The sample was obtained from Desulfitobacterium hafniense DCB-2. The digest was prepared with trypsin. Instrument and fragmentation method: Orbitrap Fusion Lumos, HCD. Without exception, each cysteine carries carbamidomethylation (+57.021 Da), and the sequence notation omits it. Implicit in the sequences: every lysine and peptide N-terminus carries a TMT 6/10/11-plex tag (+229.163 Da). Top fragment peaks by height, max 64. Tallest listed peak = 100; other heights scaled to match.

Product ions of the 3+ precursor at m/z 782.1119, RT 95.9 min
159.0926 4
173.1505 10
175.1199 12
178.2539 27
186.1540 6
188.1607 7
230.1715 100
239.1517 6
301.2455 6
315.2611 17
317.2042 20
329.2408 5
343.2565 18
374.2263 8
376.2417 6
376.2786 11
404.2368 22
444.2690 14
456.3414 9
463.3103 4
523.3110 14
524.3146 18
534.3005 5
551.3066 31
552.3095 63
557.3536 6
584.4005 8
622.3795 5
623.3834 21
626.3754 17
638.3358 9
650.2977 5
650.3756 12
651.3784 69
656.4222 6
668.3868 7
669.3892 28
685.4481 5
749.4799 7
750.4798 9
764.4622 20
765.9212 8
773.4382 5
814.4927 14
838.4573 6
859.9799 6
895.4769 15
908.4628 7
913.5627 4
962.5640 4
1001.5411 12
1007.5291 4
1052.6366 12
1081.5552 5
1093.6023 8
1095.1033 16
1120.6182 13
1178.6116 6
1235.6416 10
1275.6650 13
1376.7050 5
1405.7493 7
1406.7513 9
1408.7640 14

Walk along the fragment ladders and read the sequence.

The precursor sits at m/z 782.1119 with charge 3+, so the neutral mass is 2343.314 Da.

Take water plus a proton (19.018) as the start and read the y series from the C-terminus:
y1 376.2786: +357.2608 = K(+229.16)
y2 463.3103: +87.0317 = S
y3 626.3754: +163.0651 = Y
y5 838.4573: +212.0819 = a gap that may be D + P (this step gives no order)
y6 895.4769: +57.0196 = G
y7 1081.5552: +186.0783 = W
y8 1178.6116: +97.0564 = P
y9 1275.6650: +97.0534 = P
Interval from the last y ion to the full peptide (MH+): 1068.66 = a stretch that the mass alone does not identify

Starting from a proton (1.007), the b series reads from the N-terminus:
b1 343.2565: +342.2492 = L/I with the terminal +229.16
b2 456.3414: +113.0849 = L/I
b3 584.4005: +128.0591 = Q
b4 685.4481: +101.0476 = T
b5 814.4927: +129.0446 = E
b6 913.5627: +99.0700 = V

Across the two ladders, b 913.5627 to the complement of y 1275.6650: 156.10 = R

Result: LLQTEVRPPWG[212.0819]YSK, incomplete where a mass is shown. I and L are not distinguished.

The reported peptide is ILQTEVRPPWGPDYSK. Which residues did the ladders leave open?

212.0819: PD, 212.080 by calculation
The peptide's calculated mass is 2343.299 Da.

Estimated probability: 99%
Fragment annotation: y1 +K (376.2786), y2 +S (463.3103), y3 +Y (626.3754), y5 +PD (838.4573), y6 +G (895.4769), y7 +W (1081.5552), y8 +P (1178.6116), y9 +P (1275.6650), y9++ (638.3358), y11++ +VR (765.9212), y15++ (1001.5411), b1 +I (343.2565), b2 +L (456.3414), b3 +Q (584.4005), b4 +T (685.4481), b5 +E (814.4927), b6 +V (913.5627), b13++ (859.9799), b7-NH3 (1052.6366), b9-H2O++ (623.3834), a1 (315.2611), int. PPWGPD (650.2977), immonium W (159.0926), cleaved tag (230.1715)
Another precursor seems to contribute: VDLVFGSNSQLR, charge 2, m/z 782.44; its peaks: y1 (175.1199), b2 (444.2690), b3 (557.3536), b4 (656.4222), y8 (908.4628), y9 (1007.5291), y10 (1120.6182), y11 (1235.6416)